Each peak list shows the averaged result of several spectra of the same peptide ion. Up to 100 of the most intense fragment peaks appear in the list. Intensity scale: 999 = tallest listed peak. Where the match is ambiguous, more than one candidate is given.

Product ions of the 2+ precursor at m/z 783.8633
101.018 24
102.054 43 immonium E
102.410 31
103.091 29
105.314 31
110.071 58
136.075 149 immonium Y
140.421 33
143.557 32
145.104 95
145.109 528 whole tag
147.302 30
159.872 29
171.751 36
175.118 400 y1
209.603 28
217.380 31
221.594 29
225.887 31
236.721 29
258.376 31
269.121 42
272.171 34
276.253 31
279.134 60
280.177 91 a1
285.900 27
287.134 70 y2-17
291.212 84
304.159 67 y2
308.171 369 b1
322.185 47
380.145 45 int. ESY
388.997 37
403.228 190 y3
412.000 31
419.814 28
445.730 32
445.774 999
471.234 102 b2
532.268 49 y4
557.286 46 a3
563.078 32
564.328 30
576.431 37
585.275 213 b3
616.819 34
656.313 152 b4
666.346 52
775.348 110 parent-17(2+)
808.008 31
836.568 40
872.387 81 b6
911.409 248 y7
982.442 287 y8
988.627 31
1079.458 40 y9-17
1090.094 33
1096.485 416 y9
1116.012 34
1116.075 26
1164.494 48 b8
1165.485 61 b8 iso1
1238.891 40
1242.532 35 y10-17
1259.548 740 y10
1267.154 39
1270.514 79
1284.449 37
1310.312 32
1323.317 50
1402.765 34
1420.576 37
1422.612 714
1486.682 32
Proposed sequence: [iTRAQ4plex]-YYNAESYEVER [almost certain]
PTMs: an iTRAQ 4-plex tag on the N-terminus
Calculated mass: 1565.7120 Da

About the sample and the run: The specimen is from Plasmodium falciparum. MS2 fragmentation method: HCD.